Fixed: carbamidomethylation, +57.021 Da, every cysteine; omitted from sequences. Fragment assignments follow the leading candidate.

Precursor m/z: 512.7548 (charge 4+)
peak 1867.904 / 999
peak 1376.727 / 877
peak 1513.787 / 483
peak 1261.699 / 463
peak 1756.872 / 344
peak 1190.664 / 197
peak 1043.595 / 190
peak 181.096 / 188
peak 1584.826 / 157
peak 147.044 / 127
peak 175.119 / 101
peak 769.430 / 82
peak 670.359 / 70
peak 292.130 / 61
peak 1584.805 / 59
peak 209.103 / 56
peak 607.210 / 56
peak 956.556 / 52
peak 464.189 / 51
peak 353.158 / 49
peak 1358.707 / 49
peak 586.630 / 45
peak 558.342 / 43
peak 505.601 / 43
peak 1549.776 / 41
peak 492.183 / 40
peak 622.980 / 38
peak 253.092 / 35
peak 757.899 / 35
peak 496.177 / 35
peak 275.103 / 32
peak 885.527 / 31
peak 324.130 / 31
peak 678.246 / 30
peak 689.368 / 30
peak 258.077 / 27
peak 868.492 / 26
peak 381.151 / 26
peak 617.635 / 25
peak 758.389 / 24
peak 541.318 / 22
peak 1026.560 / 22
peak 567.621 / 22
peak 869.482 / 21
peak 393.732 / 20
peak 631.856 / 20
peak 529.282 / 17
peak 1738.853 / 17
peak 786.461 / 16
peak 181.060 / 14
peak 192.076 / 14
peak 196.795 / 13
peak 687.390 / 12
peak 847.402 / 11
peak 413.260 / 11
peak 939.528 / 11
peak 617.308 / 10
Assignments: 175.119 -> y1+, 558.342 -> y4+, 687.390 -> y5+, 786.461 -> y6+, 393.732 -> y6++, 885.527 -> y7+, 956.556 -> y8+, 1043.595 -> y9+, 1190.664 -> y10+, 1261.699 -> y11+, 1376.727 -> y12+, 1513.787 -> y13+, 1584.826 -> y14+, 1756.872 -> y16+, 292.130 -> b2+, 413.260 -> y3-NH3+, 541.318 -> y4-NH3+, 670.359 -> y5-NH3+, 769.430 -> y6-NH3+, 868.492 -> y7-NH3+, 1026.560 -> y9-NH3+, 1358.707 -> y12-H2O+, 1738.853 -> y16-H2O+, 1867.904 -> y17-NH3+, 275.103 -> b2-NH3+, 209.103 -> AH internal, 253.092 -> HD internal, 324.130 -> DAH internal, 381.151 -> GDAH internal
Peptide matches:
1. YQGDAHDAFSAVVEQVRR: 99%
Mods: none; Formula: C88H134N28O29; Monoisotopic mass: 2046.9872 Da; Precursor mass error: +1.4 ppm; Intensity explained: 81%; Bond coverage: 13 of 17; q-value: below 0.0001; Protein's organism: Sordaria macrospora; Observed mass: 2046.990 Da; Order not fixed by the main ion series: Y1-Q2, G3-D4, Q15-R17

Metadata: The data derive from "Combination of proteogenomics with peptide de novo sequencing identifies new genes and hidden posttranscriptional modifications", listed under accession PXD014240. Sample source (organism): Sordaria macrospora. Experimental condition: strain: R19027 (wild type); genotype: wild type; genome: PRJNA391581; material: mycelium; time: 7 days; medium: BMM liquid medium; method: trypsin digestion, pH 8. Enzyme: trypsin.